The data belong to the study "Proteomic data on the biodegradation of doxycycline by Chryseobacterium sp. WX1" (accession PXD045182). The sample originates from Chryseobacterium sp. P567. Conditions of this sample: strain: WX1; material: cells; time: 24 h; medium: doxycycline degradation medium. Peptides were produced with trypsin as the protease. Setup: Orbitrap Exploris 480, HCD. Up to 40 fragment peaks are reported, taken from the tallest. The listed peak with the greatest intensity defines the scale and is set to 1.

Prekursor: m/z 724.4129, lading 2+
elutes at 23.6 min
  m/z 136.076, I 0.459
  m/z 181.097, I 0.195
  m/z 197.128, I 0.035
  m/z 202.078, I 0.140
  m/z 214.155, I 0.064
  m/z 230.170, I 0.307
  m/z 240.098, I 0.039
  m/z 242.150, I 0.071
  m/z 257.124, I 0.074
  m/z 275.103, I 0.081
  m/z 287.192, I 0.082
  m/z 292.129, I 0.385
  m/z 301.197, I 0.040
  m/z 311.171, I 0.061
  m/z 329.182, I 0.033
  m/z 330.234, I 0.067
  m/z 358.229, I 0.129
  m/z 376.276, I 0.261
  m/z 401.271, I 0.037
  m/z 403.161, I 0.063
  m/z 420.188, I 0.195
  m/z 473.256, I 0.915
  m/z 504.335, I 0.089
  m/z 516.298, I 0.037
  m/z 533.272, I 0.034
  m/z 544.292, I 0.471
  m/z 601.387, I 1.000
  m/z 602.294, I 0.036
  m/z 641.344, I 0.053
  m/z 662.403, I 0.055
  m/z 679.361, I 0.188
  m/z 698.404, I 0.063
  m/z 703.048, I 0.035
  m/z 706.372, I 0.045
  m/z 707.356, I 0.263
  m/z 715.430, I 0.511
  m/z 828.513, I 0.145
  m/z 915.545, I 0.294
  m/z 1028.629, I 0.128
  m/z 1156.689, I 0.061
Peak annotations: y3 = 601.387; y4 = 715.430; Imm-Y = 136.076; b2 = 292.129; cleaved tag = 230.170; y6 = 915.545; y1 = 376.276; b3 = 420.188; y5 = 828.513; y7 = 1028.629; y2 = 504.335; b2-NH3 = 275.103; QQ internal = 257.124; QL internal = 242.150; QL-CO internal = 214.155; y4-NH3 = 698.404; b3-NH3 = 403.161; y8 = 1156.689; QLS-H2O internal = 311.171; b5-H2O = 602.294; b4 = 533.272; QLS internal = 329.182
Candidates, best first:
  YQQLSINPQK[+229.1629]	strong, 90%
Modified residues: a TMT 6/10/11-plex tag on K10
Elemental formula: C62[13C]4H107N16[15N]O19
Theoretical neutral mass: 1446.8034 Da
Bond coverage: 8 of 9
Stretches of unproven order: Y1-Q2